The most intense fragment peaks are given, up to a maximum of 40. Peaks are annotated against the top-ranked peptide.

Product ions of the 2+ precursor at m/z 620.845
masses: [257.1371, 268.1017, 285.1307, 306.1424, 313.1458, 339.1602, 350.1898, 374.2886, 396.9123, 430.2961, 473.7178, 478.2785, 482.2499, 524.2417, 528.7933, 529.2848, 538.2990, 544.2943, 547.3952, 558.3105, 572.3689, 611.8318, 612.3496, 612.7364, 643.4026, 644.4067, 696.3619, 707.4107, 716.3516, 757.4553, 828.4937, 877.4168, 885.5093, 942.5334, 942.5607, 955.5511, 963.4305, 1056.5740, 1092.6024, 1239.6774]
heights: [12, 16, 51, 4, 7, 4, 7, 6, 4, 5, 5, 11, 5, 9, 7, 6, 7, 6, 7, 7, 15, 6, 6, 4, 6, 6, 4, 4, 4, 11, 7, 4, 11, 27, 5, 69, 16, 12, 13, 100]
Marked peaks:
| m/z | ion |
|---|---|
| 572.3689 | y6 |
| 643.4026 | y7 |
| 757.4553 | y8 |
| 828.4937 | y9 |
| 885.5093 | y10 |
| 942.5334 | y11 |
| 1056.5740 | y12 |
| 528.7933 | y12++ |
| 339.1602 | b4-NH3 |
| 612.3496 | precursor-NH3++ |
Sequence: AINGGANAGLLAAK, probability 99%
Chemical formula: C53H93N17O17; Share of listed intensity explained: 20%; Bonds covered: 7 of 13; Precursor neutral mass: 1239.675 Da; Peptide ends: one end was not made by the enzyme

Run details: Digestion of the proteins employed trypsin.